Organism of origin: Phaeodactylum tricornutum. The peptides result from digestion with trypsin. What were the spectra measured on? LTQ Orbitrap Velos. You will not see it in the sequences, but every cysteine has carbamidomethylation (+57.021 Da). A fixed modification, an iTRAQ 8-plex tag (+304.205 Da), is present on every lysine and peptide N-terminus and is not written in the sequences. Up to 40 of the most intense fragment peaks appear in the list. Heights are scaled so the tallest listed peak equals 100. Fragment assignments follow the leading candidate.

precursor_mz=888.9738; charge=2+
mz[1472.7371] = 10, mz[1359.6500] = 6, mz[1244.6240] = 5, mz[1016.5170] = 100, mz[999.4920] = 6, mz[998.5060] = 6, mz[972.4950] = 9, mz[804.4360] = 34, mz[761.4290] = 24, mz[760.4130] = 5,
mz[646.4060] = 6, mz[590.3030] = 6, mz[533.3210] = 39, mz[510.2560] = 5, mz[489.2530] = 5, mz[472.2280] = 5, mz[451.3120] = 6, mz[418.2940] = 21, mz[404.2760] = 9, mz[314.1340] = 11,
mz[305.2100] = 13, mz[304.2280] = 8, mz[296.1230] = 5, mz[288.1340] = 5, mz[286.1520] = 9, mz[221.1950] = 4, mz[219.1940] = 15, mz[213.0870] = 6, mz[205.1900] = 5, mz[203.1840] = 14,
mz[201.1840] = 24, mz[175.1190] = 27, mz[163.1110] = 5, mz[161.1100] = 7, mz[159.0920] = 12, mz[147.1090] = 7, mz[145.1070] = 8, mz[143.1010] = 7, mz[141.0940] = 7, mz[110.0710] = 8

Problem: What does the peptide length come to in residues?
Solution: Its length is 12 residues.

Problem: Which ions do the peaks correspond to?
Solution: 175.1190 -> y1 +R; 489.2530 -> y3 +WQ; 590.3030 -> y4 +T; 804.4360 -> y6 +TI; 1016.5170 -> y8 +PD; 1244.6240 -> y10 +ID; 1359.6500 -> y11 +D; 418.2940 -> b1 +L; 533.3210 -> b2 +D; 646.4060 -> b3 +I; 761.4290 -> b4 +D; 286.1520 -> y2-NH3; 472.2280 -> y3-NH3; 998.5060 -> y8-H2O; 999.4920 -> y8-NH3; 213.0870 -> internal DP; 288.1340 -> internal TW; 296.1230 -> internal PDT-H2O; 314.1340 -> internal PDT; 159.0920 -> imm(W); 305.2100 -> cleaved tag

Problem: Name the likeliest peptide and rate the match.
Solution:
1) LDIDPDTITWQR [almost certain]

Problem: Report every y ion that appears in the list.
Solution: y1, y3, y4, y6, y8, y10 and y11.

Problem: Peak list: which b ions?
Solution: b1, b2, b3 and b4.

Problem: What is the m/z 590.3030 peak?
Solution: m/z: 590.3030 | Ion: y4 | Description: the last 4 residues (TWQR), charge 1+

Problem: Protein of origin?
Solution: formate--tetrahydrofolate ligase (FTHFS, B7G9X0), residues 235 to 246.